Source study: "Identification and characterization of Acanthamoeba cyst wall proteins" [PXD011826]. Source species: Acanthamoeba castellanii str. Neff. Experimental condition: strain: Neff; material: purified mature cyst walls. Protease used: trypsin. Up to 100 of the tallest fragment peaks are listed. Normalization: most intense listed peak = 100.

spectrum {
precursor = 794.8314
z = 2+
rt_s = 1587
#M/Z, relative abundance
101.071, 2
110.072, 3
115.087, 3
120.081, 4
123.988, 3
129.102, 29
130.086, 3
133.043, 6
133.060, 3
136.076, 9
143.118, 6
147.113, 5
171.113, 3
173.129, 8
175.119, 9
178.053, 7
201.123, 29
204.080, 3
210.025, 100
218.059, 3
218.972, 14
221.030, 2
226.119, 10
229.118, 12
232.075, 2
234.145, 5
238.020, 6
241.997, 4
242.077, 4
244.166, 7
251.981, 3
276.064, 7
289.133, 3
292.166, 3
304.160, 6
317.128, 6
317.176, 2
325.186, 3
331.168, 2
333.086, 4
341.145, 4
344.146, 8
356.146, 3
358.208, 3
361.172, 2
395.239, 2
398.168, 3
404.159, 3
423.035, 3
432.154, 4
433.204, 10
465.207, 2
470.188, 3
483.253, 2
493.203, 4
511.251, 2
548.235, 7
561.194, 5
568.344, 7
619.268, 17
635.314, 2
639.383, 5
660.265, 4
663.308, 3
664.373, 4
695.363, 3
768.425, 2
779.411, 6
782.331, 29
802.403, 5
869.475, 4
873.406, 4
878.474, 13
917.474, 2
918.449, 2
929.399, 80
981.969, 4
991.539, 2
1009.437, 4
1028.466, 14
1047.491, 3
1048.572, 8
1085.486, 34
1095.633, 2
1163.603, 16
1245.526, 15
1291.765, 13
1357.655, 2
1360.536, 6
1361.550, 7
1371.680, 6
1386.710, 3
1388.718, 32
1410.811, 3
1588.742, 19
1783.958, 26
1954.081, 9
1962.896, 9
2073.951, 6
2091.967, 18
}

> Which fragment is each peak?
175.119 y1 +R; 304.160 y2 +E; 433.204 y3 +E; 548.235 y4 +D; 619.268 y5 +A; 782.331 y6 +Y; 929.399 y7 +F; 465.207 y7(2+); 1028.466 y8 +V; 1085.486 y9 +G; 1245.526 y10 +C(+57.02); 1360.536 y11 +D; 229.118 b2 +DL; 344.146 b3 +D; 561.194 b5 +C(+57.02)G; 660.265 b6 +V; 201.123 a2; 317.128 int. C(+57.02)GV; 333.086 int. DC(+57.02)G; 432.154 int. DC(+57.02)GV; 120.081 imm(F); 133.043 imm(C(cam)); 136.076 imm(Y); 1361.550 y11+i

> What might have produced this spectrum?
- DLDC(+57.02)GVFYADEER | high

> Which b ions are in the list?
b2, b3, b5 and b6.

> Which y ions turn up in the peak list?
y1, y2, y3, y4, y5, y6, y7, y8, y9, y10 and y11.

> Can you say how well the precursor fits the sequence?
From the calculated m/z, 794.8328, an error of -1.8 ppm follows.